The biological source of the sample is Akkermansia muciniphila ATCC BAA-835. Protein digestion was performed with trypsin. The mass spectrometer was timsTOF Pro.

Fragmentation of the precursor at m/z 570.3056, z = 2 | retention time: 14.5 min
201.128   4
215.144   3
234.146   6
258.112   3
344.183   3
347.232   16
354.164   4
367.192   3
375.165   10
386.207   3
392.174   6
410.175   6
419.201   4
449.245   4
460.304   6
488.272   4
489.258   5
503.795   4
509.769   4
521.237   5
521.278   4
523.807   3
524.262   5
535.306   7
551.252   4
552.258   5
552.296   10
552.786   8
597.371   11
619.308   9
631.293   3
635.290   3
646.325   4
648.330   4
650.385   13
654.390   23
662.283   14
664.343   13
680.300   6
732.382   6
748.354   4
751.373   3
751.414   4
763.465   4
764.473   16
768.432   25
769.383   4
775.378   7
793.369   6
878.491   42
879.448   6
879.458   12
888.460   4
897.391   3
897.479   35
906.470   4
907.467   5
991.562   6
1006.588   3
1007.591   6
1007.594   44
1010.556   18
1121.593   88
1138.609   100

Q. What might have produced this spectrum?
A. ELENGHLLSK, probability 0.99

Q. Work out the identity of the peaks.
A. 234.146 y2 | 347.232 y3 | 460.304 y4 | 597.371 y5 | 654.390 y6 | 768.432 y7 | 897.479 y8 | 449.245 y8++ | 1010.556 y9 | 680.300 b6 | 793.369 b7 | 906.470 b8 | 751.414 y7-NH3 | 879.458 y8-H2O | 354.164 b3-H2O | 662.283 b6-H2O | 775.378 b7-H2O | 888.460 b8-H2O | 344.183 a3 | 907.467 b8 13C